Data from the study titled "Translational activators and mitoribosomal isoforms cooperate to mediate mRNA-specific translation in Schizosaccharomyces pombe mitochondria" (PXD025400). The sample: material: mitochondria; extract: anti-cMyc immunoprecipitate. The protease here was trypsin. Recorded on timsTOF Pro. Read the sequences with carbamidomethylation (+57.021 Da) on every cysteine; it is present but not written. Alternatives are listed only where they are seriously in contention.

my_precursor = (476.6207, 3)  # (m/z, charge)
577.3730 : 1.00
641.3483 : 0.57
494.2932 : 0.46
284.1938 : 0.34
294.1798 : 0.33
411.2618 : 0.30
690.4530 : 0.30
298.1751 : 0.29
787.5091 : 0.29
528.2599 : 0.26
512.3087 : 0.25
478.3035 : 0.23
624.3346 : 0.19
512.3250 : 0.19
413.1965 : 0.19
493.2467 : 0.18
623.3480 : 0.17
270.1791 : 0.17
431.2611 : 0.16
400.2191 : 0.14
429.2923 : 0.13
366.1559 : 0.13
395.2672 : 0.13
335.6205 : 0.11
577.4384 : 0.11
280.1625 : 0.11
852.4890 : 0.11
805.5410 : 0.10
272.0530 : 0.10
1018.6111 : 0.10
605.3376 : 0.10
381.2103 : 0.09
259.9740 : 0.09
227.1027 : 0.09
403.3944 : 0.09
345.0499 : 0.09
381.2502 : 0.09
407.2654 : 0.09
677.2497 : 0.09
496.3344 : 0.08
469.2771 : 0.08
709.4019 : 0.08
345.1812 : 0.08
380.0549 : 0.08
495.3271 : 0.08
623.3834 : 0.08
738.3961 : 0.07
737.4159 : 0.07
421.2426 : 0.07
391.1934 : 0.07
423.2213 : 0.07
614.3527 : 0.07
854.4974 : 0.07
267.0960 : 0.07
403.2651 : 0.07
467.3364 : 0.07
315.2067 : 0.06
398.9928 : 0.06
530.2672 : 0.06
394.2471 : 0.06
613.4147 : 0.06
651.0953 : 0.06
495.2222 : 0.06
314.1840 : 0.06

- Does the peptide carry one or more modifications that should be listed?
  No modification to report.

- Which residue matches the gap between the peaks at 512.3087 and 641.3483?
  Gap of 129.0396 observed, consistent with residue mass 129.0426 for glutamate (E).

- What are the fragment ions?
  227.1027 internal-EP; 270.1791 a3; 280.1625 b3-H2O; 294.1798 y2; 298.1751 b3; 381.2502 internal-PIVA; 407.2654 y3; 411.2618 b4; 478.3035 y4; 494.2932 b5-H2O; 512.3087 b5; 577.3730 y5; 623.3480 b6-H2O; 641.3483 b6; 690.4530 y6; 738.3961 b7; 787.5091 y7

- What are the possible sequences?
    LPSITEPIVALFK - fairly confident, 95%

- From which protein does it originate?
  Probable NADH-ubiquinone oxidoreductase C947.15c, mitochondrial (SPBC947.15c, O43090), residues 141 to 153.

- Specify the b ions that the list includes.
  b3, b4, b5, b6 and b7.

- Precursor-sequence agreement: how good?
  By calculation the m/z is 476.6218, which means an error of -2.3 ppm.